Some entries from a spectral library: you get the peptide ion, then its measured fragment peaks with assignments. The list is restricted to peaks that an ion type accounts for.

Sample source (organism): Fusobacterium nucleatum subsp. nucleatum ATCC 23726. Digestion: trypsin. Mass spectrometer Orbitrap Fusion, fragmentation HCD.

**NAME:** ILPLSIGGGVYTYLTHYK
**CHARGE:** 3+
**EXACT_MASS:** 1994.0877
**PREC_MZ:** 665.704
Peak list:
199.181 (100%) "a2"
925.480 (66%) "y7"
824.432 (64%) "y6"
1088.541 (63%) "y8"
548.284 (59%) "y4"
298.177 (55%) "internal-PLS"
447.236 (53%) "y3"
1358.675 (51%) "y12"
661.368 (50%) "y5"
280.166 (46%) "internal-PLS-H2O"
310.177 (33%) "y2"
227.176 (29%) "b2"
1558.789 (17%) "y14"
402.178 (14%) "internal-THY"
//
Confidence: confident

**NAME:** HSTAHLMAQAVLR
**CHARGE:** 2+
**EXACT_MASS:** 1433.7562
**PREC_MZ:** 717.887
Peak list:
788.448 (100%) "y7"
901.531 (96%) "y8"
1038.592 (61%) "y9"
225.099 (58%) "b2"
1210.675 (48%) "y11"
175.119 (46%) "y1"
657.406 (36%) "y6"
1297.708 (34%) "y12"
1109.634 (29%) "y10"
397.184 (26%) "b4"
708.883 (24%) "p-H2O²⁺"
207.088 (23%) "b2-H2O"
506.249 (20%) "a5"
519.800 (20%) "y9²⁺"
379.174 (16%) "b4-H2O"
308.136 (16%) "b3-H2O"
534.244 (14%) "b5"
369.189 (14%) "a4"
649.358 (13%) "y12²⁺"
197.104 (12%) "a2"
251.151 (12%) "internal-HL"
310.152 (11%) "internal-TAH"
586.369 (11%) "y5"
489.236 (10%) "b9²⁺"
619.332 (10%) "a6"
647.328 (10%) "b6"
//
Confidence: confident

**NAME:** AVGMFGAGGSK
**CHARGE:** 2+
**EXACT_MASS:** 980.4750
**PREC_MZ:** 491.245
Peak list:
143.118 (100%) "a2"
120.081 (80%) "immonium F"
811.378 (44%) "y9"
476.247 (41%) "y6"
623.316 (41%) "y7"
348.188 (34%) "y4"
228.135 (33%) "b3"
171.113 (28%) "b2"
419.226 (16%) "y5"
129.102 (14%) "y1-H2O"
291.167 (14%) "y3"
147.113 (11%) "y1"
234.145 (9%) "y2"
754.356 (7%) "y8"
130.086 (6%) "y1-NH3"
161.074 (6%) "internal-GM-CO"
605.305 (6%) "y7-H2O"
104.053 (5%) "immonium M"
330.179 (5%) "y4-H2O"
793.368 (5%) "y9-H2O"
205.097 (5%) "internal-FG"
189.069 (4%) "internal-GM"
216.135 (4%) "y2-H2O"
458.236 (4%) "y6-H2O"
200.140 (4%) "a3"
336.138 (3%) "internal-GMF"
//
Confidence: confident